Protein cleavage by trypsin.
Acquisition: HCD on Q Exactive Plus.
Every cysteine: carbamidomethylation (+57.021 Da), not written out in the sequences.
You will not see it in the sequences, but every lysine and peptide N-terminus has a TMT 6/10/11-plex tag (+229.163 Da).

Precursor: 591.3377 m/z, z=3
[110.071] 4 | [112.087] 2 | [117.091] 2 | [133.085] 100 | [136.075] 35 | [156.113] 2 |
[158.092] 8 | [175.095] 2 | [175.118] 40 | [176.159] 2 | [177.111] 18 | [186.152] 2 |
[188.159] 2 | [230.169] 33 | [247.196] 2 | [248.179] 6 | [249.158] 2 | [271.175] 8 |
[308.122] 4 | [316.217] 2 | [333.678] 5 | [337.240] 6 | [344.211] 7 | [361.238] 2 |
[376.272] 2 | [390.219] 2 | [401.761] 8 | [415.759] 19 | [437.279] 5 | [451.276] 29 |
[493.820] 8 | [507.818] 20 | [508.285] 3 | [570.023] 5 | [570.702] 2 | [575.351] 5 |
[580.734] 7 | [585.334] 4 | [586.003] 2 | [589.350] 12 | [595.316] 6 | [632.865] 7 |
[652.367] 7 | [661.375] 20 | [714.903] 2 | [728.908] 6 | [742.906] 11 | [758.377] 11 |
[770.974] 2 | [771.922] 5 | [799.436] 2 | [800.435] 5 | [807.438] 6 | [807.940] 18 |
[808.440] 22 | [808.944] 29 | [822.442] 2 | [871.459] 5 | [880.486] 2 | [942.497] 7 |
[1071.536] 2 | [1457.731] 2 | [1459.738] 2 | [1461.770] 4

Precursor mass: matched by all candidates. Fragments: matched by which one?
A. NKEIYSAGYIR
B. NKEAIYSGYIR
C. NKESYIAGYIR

Option B. Per candidate, the matched b and y ions number 11 for A, 16 for B and 10 for C.

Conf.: near certain, 99%
Assignments:
y1 175.118
y4 508.285
y5 595.316
y6 758.377
y7 871.459
y8 942.497
y9 1071.536
y10^2 714.903
b1 344.211
b3^2 415.759
b4^2 451.276
b5^2 507.818
b6^2 589.350
b7^2 632.865
b8^2 661.375
b9^2 742.906
y1-NH3 158.092
y2-NH3 271.175
b8-H2O^2 652.367
a1 316.217
precursor-H2O^3 585.334
internal YSG 308.122
R-NH3 immonium 112.087
Y immonium 136.075
tag ion 230.169